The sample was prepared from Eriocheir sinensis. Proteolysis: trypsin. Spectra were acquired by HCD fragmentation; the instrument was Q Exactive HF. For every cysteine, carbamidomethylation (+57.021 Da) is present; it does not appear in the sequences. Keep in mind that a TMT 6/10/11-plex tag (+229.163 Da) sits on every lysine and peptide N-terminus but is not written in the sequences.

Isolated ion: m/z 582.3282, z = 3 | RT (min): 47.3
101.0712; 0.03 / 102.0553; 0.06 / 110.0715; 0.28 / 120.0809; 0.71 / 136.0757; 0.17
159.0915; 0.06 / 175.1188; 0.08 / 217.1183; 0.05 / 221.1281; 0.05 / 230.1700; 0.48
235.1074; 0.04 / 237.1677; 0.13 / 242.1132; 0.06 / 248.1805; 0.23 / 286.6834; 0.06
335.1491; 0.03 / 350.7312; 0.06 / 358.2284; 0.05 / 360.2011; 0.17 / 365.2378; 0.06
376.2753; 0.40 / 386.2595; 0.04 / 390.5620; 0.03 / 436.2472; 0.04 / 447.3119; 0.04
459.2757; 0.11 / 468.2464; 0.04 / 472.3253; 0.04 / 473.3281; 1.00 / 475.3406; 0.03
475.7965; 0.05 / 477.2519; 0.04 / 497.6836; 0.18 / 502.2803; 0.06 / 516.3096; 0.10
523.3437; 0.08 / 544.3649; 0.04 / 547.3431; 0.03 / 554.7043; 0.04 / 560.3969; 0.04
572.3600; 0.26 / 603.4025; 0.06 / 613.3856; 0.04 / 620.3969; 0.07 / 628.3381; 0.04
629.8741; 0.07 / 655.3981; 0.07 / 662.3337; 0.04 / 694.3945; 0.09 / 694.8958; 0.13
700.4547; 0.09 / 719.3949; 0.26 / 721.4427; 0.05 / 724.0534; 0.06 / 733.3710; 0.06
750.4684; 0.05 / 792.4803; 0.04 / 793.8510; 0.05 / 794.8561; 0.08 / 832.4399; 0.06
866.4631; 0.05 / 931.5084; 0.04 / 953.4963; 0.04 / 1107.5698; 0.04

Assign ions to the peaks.
376.2753 y1 +K, 473.3281 y2 +P, 237.1677 y2^2+, 620.3969 y3 +F, 721.4427 y4 +T, 792.4803 y5 +A, 358.2284 b1 +Q, 459.2757 b2 +T, 572.3600 b3 +L, 719.3949 b4 +M[Oxidation], 866.4631 b5 +F, 953.4963 b6 +S, 655.3981 b4-CH4SO, 1107.5698 b8-H2O, 544.3649 a3, 235.1074 int. FS, 101.0712 Q immonium, 120.0809 F immonium, 230.1700 intact tag

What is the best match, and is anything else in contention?
QTLM[Oxidation]FSATFPK (99%)